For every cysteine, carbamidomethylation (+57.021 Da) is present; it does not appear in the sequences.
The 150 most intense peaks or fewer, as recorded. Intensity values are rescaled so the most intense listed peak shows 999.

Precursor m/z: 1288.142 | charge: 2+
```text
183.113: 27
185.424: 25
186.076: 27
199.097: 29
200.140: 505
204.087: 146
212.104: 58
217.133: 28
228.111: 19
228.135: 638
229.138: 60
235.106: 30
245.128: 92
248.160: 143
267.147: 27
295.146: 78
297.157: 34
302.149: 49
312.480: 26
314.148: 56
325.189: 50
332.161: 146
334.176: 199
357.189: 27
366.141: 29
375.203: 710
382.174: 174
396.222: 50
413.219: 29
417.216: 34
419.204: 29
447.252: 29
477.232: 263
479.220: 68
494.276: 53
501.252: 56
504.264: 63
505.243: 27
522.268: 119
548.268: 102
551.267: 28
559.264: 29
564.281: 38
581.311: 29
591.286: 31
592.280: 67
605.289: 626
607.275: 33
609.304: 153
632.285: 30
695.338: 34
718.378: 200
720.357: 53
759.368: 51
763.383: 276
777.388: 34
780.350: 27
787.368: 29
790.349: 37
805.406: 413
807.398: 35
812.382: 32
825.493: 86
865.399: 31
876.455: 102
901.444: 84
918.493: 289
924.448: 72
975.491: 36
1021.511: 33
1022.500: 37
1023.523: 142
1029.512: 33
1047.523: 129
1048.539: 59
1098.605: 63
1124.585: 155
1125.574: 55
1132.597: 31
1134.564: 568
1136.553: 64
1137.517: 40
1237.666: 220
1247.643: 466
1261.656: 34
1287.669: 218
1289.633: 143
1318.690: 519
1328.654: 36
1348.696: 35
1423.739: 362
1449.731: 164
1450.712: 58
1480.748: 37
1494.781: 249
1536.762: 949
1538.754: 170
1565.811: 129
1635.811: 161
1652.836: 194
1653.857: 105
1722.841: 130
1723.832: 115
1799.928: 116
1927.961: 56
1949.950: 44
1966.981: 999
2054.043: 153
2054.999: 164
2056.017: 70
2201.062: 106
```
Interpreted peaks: 200.140 [a2], 217.133 [int. PF-CO], 228.135 [b2], 229.138 [b2 13C], 235.106 [int. FS], 245.128 [int. PF], 248.160 [y2], 267.147 [int. FF-CO], 295.146 [int. FF], 314.148 [int. FSP-H2O], 332.161 [int. FSP], 334.176 [int. FSV], 357.189 [b3-H2O], 375.203 [b3], 382.174 [int. FFS], 477.232 [y5], 494.276 [a4], 504.264 [b4-H2O], 505.243 [b4-NH3], 522.268 [b4], 548.268 [y6], 559.264 [y12-NH3²⁺], 581.311 [a5], 591.286 [b5-H2O], 592.280 [b5-NH3], 605.289 [y7], 609.304 [b5], 718.378 [y8], 805.406 [y9], 918.493 [y10], 975.491 [y20-NH3²⁺], 1021.511 [b9-H2O], 1022.500 [b9-NH3], 1029.512 [y11-H2O], 1047.523 [y11], 1134.564 [y12], 1247.643 [y13], 1318.690 [y14], 1328.654 [b12], 1449.731 [y15], 1536.762 [y16], 1635.811 [y17], 1722.841 [y18], 1723.832 [y18 13C], 1949.950 [y20-NH3], 1966.981 [y20], 2054.043 [y21], 2201.062 [y22]
Best match: NIFFSPFSVSMALSELSLGAGGDTK
Match confidence: confident
Chemical formula: C116H179N27O37S; Calculated mass: 2574.2676 Da; Share of listed intensity explained: 67%; Cleavages seen: 19 of 24; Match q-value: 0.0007; Residues whose order the peaks leave open: N1-I2, P6-F7, G21-D23, T24-K25

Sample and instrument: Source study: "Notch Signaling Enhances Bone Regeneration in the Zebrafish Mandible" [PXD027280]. Source species: Danio rerio. Protein cleavage by trypsin. Instrument: Q Exactive HF. These are deconvoluted peaks, so an ion of higher charge, the precursor included, can appear at its 1+ m/z.